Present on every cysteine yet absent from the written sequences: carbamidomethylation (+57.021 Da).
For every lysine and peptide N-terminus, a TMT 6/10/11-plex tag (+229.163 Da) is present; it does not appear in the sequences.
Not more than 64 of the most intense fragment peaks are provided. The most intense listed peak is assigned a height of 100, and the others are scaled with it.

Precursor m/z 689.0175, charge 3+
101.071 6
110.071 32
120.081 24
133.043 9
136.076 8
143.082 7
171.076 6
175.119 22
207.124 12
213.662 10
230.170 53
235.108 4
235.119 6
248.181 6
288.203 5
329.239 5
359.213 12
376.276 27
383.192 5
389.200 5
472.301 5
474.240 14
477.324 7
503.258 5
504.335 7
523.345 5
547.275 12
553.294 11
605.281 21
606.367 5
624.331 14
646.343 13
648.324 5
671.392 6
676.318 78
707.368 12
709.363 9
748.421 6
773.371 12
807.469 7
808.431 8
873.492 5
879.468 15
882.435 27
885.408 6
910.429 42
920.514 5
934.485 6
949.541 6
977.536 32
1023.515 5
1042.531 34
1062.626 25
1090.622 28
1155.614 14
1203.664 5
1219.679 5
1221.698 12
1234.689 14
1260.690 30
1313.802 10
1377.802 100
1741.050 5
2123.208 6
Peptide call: EDMAPHIYAVAQTAYR
Probability correct: 0.99
PTMs: only the fixed ones
Precursor error: +0.3 ppm
Matched intensity: 44%
Backbone bonds with an ion: 11 of 15
Taxon: Homo sapiens
What each peak is:
101.071,Imm-Q
110.071,Imm-H
136.076,Imm-Y
175.119,y1
230.170,intact tag
359.213,b1
474.240,b2
503.258,b7-H2O 2+
605.281,b3
648.324,a4
676.318,b4
709.363,y6
773.371,b5
808.431,y7
879.468,y8
882.435,a6
910.429,b6
1023.515,b7
1042.531,y9
1155.614,y10

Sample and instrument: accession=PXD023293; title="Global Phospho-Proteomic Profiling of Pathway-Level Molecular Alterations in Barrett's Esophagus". Sampled organism(s): Homo sapiens. The peptides result from digestion with trypsin. Instrument: Q Exactive HF-X. Multiply charged fragments may be listed at their singly charged m/z, since the data were charge-deconvoluted.